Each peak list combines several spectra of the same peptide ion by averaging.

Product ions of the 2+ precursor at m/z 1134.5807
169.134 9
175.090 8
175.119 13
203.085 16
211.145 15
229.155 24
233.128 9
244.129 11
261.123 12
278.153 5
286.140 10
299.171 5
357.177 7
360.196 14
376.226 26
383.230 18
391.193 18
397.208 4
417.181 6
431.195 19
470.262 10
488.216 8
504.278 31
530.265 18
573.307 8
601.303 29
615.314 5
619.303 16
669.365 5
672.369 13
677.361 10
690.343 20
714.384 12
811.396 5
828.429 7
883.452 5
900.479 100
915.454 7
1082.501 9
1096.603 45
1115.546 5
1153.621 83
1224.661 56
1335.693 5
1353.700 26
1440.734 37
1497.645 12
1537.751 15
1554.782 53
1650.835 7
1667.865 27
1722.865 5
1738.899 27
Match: AMLDVALNSEAGPVPLADISER - 0.99
Modified residues: none
Chemical formula: C97H162N26O34S
Calculated monoisotopic mass: 2267.1467 Da
Intensity explained: 79%
Cleavages seen: 16 of 21
Order taken from the database: A1-M2, L3-D4, P13-V14, P15-L16, S20-E21
What each peak is:
169.134 9 ?
175.090 8 a2
175.119 13 y1
203.085 16 b2
211.145 15 int. PL
229.155 24 ?
233.128 9 ?
244.129 11 ?
261.123 12 ?
278.153 5 ?
286.140 10 int. DVA
299.171 5 int. ALN
357.177 7 ?
360.196 14 ?
376.226 26 ?
383.230 18 ?
391.193 18 y3
397.208 4 int. PLAD
417.181 6 ?
431.195 19 b4
470.262 10 ?
488.216 8 ?
504.278 31 y4
530.265 18 b5
573.307 8 a6
601.303 29 b6
615.314 5 ?
619.303 16 y5
669.365 5 ?
672.369 13 ?
677.361 10 y13 2+
690.343 20 y6
714.384 12 b7
811.396 5 b8-NH3
828.429 7 b8
883.452 5 y8-NH3
900.479 100 y8
915.454 7 b9
1082.501 9 ?
1096.603 45 y10
1115.546 5 b11
1153.621 83 y11
1224.661 56 y12
1335.693 5 y13-H2O
1353.700 26 y13
1440.734 37 y14
1497.645 12 ?
1537.751 15 y15-NH3
1554.782 53 y15
1650.835 7 y16-NH3
1667.865 27 y16
1722.865 5 ?
1738.899 27 y17

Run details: The specimen is from Escherichia coli. Note that fragmentation was by HCD.